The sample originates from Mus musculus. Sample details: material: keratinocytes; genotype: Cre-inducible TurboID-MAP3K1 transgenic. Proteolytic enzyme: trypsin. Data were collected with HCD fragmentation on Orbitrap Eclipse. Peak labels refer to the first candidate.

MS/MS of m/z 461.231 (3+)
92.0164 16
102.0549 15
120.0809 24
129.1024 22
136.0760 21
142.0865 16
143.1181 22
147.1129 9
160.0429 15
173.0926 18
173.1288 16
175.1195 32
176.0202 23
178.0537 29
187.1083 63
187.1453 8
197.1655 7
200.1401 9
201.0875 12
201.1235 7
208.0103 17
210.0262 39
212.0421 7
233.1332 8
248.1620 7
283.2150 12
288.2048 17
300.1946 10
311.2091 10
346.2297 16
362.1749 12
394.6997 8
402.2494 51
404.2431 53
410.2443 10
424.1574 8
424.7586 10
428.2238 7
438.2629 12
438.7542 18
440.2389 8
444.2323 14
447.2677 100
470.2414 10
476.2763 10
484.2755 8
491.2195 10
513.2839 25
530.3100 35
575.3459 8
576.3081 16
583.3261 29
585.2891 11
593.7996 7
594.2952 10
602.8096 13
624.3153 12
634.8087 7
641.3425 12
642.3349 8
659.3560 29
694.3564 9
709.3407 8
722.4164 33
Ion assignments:
| m/z | ion |
|---|---|
| 102.0549 | immonium E |
| 120.0809 | immonium F |
| 142.0865 | b2-NH3++ |
| 175.1195 | y1 |
| 288.2048 | y2 |
| 300.1946 | b2 |
| 362.1749 | b5++ |
| 394.6997 | y6-H2O++ |
| 402.2494 | y3 |
| 424.1574 | int(FEM(ox)) |
| 447.2677 | b3 |
| 513.2839 | y4-NH3 |
| 530.3100 | y4 |
| 576.3081 | b4 |
| 602.8096 | y9-CH4SO++ |
| 634.8087 | y9++ |
| 641.3425 | y5-H2O |
| 642.3349 | y5-NH3 |
| 659.3560 | y5 |
Top hit: IK(cm)FEM(ox)EQNLR (prob. 75%)